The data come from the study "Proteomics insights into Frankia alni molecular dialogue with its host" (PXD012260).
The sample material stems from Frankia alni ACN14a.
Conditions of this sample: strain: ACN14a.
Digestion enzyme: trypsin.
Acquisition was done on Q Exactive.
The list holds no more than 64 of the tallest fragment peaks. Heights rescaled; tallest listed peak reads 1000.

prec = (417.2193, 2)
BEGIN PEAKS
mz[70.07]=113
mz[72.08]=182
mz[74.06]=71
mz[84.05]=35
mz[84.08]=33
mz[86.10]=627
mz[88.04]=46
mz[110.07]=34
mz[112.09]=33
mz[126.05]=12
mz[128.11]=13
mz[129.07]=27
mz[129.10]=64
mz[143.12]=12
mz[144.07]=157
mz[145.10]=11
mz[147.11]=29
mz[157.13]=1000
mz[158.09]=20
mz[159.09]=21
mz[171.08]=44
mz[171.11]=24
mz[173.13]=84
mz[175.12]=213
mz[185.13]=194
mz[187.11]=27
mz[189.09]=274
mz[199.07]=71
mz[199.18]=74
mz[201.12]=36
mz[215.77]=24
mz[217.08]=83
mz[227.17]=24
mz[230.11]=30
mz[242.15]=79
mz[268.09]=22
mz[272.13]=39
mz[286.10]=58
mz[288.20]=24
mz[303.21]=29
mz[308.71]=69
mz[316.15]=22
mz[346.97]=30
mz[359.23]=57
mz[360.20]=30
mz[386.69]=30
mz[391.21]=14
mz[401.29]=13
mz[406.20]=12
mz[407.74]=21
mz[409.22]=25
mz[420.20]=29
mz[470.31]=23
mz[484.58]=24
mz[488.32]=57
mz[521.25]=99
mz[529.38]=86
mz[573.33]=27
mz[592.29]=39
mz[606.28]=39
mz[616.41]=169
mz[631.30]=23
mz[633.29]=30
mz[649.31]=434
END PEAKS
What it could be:
#1 AIGATMNR: 99%
Modifications: none | Formula: C33H60N12O11S | Precursor mass error: +1.8 ppm | Matched intensity: 56% | Bonds covered: 5 of 7 | Source protein: Polysaccharide biosynthesis protein with aminopeptidase-like domain (FRAAL6242, Q0RCG0) | Residues: 412-419 | Order not fixed by the main ion series: A1-I2, M6-N7
Labelled peaks:
175.12 → y(1)
420.20 → y(3)
521.25 → y(4)
592.29 → y(5)
649.31 → y(6)
185.13 → b(2)
242.15 → b(3)
158.09 → y(1)-NH3
272.13 → y(2)-NH3
631.30 → y(6)-H2O
316.15 → y(6)-H2O^2
157.13 → a(2)
129.07 → internal-GA
143.12 → internal-IG-CO
171.11 → internal-IG
230.11 → internal-GAT
74.06 → T immonium
86.10 → L/I immonium
112.09 → R-NH3 immonium